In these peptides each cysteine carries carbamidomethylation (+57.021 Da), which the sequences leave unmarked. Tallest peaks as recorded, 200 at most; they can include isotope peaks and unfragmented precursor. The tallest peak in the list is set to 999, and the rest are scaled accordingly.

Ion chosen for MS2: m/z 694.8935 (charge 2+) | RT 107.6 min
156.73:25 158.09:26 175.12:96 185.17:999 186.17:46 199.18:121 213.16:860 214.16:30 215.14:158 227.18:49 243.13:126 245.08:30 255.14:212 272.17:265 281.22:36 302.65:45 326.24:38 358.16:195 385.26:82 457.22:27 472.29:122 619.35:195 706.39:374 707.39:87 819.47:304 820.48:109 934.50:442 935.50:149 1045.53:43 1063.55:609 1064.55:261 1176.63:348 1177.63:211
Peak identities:
  158.09 y1-NH3
  175.12 y1
  185.17 a2
  186.17 a2 13C
  199.18 internal LI-CO
  213.16 b2
  214.16 b2 13C
  215.14 internal IE-CO
  227.18 internal LI
  243.13 internal IE
  245.08 internal ED
  255.14 y2-NH3
  272.17 y2
  326.24 b3
  358.16 internal IED
  385.26 y3
  472.29 y4
  619.35 y5
  706.39 y6
  707.39 y6 13C
  819.47 y7
  820.48 y7 13C
  934.50 y8
  935.50 y8 13C
  1045.53 y9-H2O
  1063.55 y9
  1064.55 y9 13C
  1176.63 y10
  1177.63 y10 13C
Putative IDs:
1) VLIEDLSFSLPR	very high
Modified residues: none
Chemical formula: C64H105N15O19
Calculated monoisotopic mass: 1387.7711 Da
Precursor mass error: +1.0 ppm
Intensity explained: 98%
Bonds covered: 10 of 11

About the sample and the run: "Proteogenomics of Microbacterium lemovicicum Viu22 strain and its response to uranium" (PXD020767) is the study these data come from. The sample originates from Microbacterium sp. LEw-1055. Conditions of this sample: strain: Viu22. The proteins underwent trypsin digestion. MS instrument: Q Exactive HF.